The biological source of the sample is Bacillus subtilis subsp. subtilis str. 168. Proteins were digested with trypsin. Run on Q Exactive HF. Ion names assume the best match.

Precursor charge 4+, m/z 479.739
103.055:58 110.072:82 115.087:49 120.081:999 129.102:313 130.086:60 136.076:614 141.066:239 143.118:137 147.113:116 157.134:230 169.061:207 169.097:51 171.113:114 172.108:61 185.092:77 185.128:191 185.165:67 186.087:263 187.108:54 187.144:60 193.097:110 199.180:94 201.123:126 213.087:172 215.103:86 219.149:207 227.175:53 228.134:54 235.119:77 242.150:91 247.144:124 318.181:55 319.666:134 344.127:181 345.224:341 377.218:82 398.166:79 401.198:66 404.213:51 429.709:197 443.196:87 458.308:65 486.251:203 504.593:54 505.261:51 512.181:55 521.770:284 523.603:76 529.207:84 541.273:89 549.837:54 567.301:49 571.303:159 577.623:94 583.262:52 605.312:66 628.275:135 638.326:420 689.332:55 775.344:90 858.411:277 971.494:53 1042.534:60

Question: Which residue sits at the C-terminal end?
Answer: Lysine (K)

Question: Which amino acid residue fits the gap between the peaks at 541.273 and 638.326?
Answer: The separation is 97.053, consistent with proline (P) at residue mass 97.053.

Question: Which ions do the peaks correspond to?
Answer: 110.072 (imm. H), 120.081 (imm. F), 129.102 (y1-H2O), 130.086 (y1-NH3), 136.076 (imm. Y), 143.118 (internal VA-CO), 147.113 (y1), 157.134 (internal AL-CO), 169.061 (b2-NH3), 171.113 (internal VA), 185.092 (internal PD-CO), 185.128 (internal AL), 186.087 (b2), 213.087 (internal PD), 219.149 (internal VF-CO), 235.119 (internal PH), 242.150 (internal ALG), 247.144 (internal VF), 318.181 (internal FVA), 319.666 (y5 2+), 344.127 (internal PDM), 398.166 (b4), 401.198 (y6 2+), 404.213 (y3), 429.709 (y7 2+), 443.196 (internal PDMV), 486.251 (y8 2+), 512.181 (b5-NH3), 521.770 (y9 2+), 529.207 (b5), 541.273 (y4), 571.303 (y10 2+), 577.623 (y15 3+), 628.275 (b6), 638.326 (y5), 689.332 (internal PDMVFV), 775.344 (b7), 858.411 (y7), 971.494 (y8), 1042.534 (y9)

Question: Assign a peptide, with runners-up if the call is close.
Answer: ANPDMVFVALGYPHQEK (prob. 99%)